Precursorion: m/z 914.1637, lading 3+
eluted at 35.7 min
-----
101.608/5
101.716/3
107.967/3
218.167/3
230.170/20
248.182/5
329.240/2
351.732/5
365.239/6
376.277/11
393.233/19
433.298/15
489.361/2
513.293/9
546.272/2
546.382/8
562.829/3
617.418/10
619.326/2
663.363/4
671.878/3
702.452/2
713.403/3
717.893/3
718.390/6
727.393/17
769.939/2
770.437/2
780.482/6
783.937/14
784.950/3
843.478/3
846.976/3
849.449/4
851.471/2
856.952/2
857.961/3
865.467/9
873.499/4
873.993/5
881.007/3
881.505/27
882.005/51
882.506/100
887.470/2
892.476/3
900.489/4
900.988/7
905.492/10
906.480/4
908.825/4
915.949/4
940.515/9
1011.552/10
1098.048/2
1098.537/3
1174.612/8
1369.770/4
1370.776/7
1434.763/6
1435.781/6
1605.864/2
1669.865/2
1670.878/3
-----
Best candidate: (+229.16)-K(+229.16)DHADVSNQLYAC(+57.02)YAIGK(+229.16), high
PTMs: a TMT 6/10/11-plex tag on the N-terminus, a TMT 6/10/11-plex tag on K1, carbamidomethylation on C13 and a TMT 6/10/11-plex tag on K18 | Molecular formula: C113[13C]12H197N28[15N]3O35S | Monoisotopic mass: 2739.4623 Da | Error: +2.6 ppm | Intensity explained: 37% | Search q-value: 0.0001 | Source protein: V-type proton ATPase subunit B, brain isoform (Atp6v1b2, P62815) | Residues: 413-430 | Observed mass: 2739.469 Da
Fragment annotation:
-----
101.608/5 unassigned
101.716/3 unassigned
107.967/3 unassigned
218.167/3 unassigned
230.170/20 tag ion
248.182/5 unassigned
329.240/2 unassigned
351.732/5 b2++
365.239/6 unassigned
376.277/11 y1
393.233/19 unassigned
433.298/15 y2
489.361/2 unassigned
513.293/9 b5++
546.272/2 unassigned
546.382/8 y3
562.829/3 b6++
617.418/10 y4
619.326/2 unassigned
663.363/4 b8++
671.878/3 unassigned
702.452/2 b2
713.403/3 unassigned
717.893/3 unassigned
718.390/6 b9-H2O++
727.393/17 b9++
769.939/2 unassigned
770.437/2 unassigned
780.482/6 y5
783.937/14 b10++
784.950/3 unassigned
843.478/3 unassigned
846.976/3 unassigned
849.449/4 y13-H2O++
851.471/2 unassigned
856.952/2 b11-NH3++
857.961/3 unassigned
865.467/9 b11++
873.499/4 unassigned
873.993/5 unassigned
881.007/3 unassigned
881.505/27 unassigned
882.005/51 unassigned
882.506/100 unassigned
887.470/2 unassigned
892.476/3 b12-NH3++
900.489/4 unassigned
900.988/7 b12++
905.492/10 unassigned
906.480/4 unassigned
908.825/4 unassigned
915.949/4 unassigned
940.515/9 y6
1011.552/10 y7
1098.048/2 b15++
1098.537/3 unassigned
1174.612/8 y8
1369.770/4 unassigned
1370.776/7 unassigned
1434.763/6 unassigned
1435.781/6 b9-H2O
1605.864/2 unassigned
1669.865/2 unassigned
1670.878/3 unassigned
-----

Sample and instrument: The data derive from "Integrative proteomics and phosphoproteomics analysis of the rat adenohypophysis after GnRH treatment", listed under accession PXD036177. Sample: Rattus norvegicus. The proteins underwent trypsin digestion. Instrument = Q Exactive HF; fragmentation = HCD.